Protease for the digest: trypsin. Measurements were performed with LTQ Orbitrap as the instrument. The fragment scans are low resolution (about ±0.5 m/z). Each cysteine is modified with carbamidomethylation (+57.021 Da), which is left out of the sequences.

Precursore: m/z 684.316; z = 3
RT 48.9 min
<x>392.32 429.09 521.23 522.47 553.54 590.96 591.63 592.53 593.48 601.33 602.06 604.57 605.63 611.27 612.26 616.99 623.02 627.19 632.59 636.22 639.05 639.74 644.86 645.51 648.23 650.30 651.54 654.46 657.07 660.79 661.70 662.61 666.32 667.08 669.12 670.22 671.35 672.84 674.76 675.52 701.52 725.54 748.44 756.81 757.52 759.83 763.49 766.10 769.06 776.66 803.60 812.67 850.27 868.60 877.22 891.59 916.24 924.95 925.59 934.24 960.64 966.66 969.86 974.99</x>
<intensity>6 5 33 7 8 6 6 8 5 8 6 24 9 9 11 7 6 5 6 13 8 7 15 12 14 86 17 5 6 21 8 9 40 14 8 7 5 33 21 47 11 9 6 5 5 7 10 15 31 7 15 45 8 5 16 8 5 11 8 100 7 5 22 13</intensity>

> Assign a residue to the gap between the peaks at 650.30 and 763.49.
Here the gap is 113.19, a match for leucine or isoleucine (L/I) with its residue mass of 113.08.

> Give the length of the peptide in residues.
A total of 18 residues.

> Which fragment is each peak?
y3 = 392.32, y4 = 521.23, y5 = 650.30, y6 = 763.49, y7 = 850.27, y10^2+ = 604.57, y11^2+ = 660.79, y12^2+ = 725.54, y13^2+ = 769.06, y14^2+ = 812.67, y15^2+ = 877.22, y16^2+ = 934.24, y17^2+ = 969.86, b11^2+ = 601.33, b12^2+ = 644.86, b13^2+ = 701.52, b14^2+ = 766.10

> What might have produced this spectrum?
LANESSELNKDSIEECGR
Estimated probability: 99%

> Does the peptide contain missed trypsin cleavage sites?
1 (after K10).

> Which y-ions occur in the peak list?
y3, y4, y5, y6, y7, y10, y11, y12, y13, y14, y15, y16 and y17.